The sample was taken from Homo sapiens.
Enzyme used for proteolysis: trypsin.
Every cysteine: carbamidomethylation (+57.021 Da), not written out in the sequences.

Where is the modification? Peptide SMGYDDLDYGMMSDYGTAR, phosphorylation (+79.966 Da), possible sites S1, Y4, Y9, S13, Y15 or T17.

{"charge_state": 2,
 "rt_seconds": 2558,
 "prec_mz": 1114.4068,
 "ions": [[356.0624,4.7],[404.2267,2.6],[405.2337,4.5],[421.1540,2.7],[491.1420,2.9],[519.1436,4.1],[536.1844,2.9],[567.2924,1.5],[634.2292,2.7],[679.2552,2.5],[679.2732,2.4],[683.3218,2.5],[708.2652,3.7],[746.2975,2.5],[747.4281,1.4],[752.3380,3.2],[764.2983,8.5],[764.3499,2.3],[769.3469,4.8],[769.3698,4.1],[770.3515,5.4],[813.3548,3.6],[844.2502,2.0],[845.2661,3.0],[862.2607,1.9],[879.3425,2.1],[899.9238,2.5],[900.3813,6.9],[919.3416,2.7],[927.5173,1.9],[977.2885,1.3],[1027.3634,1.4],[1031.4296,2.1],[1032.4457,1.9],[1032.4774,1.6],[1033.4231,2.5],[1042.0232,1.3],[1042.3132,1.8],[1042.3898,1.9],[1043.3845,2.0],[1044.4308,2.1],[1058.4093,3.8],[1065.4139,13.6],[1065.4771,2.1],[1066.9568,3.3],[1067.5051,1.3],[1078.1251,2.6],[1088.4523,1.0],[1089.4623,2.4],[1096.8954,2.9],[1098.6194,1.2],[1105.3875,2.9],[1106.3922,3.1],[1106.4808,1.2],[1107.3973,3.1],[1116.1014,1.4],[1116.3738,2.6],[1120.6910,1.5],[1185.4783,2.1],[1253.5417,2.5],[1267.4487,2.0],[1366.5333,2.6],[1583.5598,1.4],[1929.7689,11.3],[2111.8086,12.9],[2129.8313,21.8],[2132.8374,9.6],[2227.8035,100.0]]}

Site: S1. Peptide: S(ph)MGYDDLDYGMMSDYGTAR. For b3 at 356.0624 and y17 at 1929.7689, S1 gives a match and placement on Y4 gives none. The ions b3 at 356.0624, y12 at 1366.5333 and y17 at 1929.7689 fit S1 and not Y9. There is a fit between y7 at 769.3469, y8 at 900.3813 and y17 at 1929.7689 and S1, and none between y7 at 769.3469, y8 at 900.3813 and y17 at 1929.7689 and S13.

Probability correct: 0.99
Peak identities:
2227.8035 → p
1065.4139 → p-98(2+)
1929.7689 → y17
764.2983 → b7-98
900.3813 → y8
769.3469 → y7
356.0624 → b3
1105.3875 → p-18(2+)
536.1844 → b5-98
421.1540 → b4-98
404.2267 → y4
1366.5333 → y12
1031.4296 → y9
844.2502 → b7-18
1043.3845 → b9-98 iso1
862.2607 → b7
1042.3898 → b9-98
567.2924 → y5
977.2885 → b8
1088.4523 → y10